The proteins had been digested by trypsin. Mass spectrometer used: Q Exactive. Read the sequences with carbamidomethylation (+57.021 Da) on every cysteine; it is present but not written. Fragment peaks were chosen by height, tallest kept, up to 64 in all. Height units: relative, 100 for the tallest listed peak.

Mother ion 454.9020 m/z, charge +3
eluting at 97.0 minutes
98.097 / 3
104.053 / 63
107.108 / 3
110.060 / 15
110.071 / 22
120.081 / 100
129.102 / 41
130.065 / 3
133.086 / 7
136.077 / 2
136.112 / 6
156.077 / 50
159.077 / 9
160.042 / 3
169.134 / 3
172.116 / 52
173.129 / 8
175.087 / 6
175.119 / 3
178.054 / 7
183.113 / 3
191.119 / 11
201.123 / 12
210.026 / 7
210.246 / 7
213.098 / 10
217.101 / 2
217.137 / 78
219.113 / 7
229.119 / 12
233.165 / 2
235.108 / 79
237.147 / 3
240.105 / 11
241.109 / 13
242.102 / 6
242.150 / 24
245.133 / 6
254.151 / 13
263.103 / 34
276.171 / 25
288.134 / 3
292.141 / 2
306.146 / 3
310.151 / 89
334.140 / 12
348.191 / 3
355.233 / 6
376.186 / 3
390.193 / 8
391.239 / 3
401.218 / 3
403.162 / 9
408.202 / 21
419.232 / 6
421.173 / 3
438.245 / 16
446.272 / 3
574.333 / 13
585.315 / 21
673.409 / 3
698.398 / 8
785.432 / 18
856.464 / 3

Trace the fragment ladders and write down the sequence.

The neutral mass is 1361.684 Da for the 3+ precursor at m/z 454.9020.

y ions read from the C-terminal end; the starting point is water plus a proton (19.018):
y1 156.077: +137.059 = H
y2 213.098: +57.021 = G
y3 310.151: +97.053 = P
y4 438.245: +128.094 = K
y5 585.315: +147.070 = F
y6 698.398: +113.083 = L/I
y7 785.432: +87.034 = S
y8 856.464: +71.032 = A
From the last y ion to the intact peptide (MH+): 506.23 = residues not identified by this step

Combined: [gap 506.23]ASLFKPGH. These steps give only the mass of each gap. Each L may be isoleucine.

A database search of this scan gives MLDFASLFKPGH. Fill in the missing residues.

MLDF weighs 506.220, for the gap of 506.23.
Calculated mass 1361.680 Da; observed 1361.684 Da.

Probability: 99%
Identified fragments: 104.053 is Imm-M | 110.071 is Imm-H | 120.081 is Imm-F | 156.077 is y1 | 159.077 is int(AS) | 173.129 is int(SL-CO) | 183.113 is int(SL-H2O) | 191.119 is int(FA-CO) | 201.123 is int(SL) | 213.098 is y2 | 217.137 is a2 | 219.113 is int(FA) | 229.119 is int(LD) | 235.108 is int(DF-CO) | 245.133 is b2 | 263.103 is int(DF) | 276.171 is int(FK) | 288.134 is int(FAS-H2O) | 292.141 is y3-H2O | 306.146 is int(FAS) | 310.151 is y3 | 334.140 is int(DFA) | 348.191 is int(SLF) | 376.186 is int(LDF) | 419.232 is int(FASL) | 421.173 is int(DFAS) | 438.245 is y4 | 585.315 is y5 | 698.398 is y6 | 785.432 is y7 | 856.464 is y8